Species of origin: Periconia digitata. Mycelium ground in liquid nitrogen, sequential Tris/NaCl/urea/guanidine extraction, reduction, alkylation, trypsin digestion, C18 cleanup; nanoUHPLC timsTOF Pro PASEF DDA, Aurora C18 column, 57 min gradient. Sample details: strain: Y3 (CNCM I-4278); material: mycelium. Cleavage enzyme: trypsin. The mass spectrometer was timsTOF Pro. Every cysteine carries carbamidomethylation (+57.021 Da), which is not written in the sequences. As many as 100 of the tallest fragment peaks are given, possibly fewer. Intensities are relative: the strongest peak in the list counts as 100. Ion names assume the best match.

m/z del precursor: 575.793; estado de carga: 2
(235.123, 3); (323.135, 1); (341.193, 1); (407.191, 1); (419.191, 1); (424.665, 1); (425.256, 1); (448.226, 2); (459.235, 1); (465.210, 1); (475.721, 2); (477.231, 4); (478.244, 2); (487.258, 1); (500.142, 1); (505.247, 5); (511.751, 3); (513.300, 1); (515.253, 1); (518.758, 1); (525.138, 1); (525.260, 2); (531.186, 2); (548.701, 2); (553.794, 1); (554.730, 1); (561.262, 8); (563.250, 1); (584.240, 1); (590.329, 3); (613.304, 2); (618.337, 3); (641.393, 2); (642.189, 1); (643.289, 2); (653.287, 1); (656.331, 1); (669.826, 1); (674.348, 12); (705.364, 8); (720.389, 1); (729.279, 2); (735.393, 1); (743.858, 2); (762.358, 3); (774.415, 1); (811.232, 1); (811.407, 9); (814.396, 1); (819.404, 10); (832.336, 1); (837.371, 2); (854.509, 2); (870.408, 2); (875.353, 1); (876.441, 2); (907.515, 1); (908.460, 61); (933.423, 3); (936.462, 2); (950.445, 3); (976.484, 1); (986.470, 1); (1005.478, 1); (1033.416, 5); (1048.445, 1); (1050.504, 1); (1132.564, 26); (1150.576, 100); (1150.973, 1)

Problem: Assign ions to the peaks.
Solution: 407.19 (y3) | 561.26 (y5) | 674.35 (y6) | 811.41 (y7) | 908.46 (y8) | 590.33 (b5) | 656.33 (y6-H2O) | 459.24 (b4-H2O) | 986.47 (b9-H2O) | 1150.58 (parent)

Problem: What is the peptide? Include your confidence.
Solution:
* ELPHLPGMEK - fairly confident, 95%

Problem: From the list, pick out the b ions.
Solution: b5.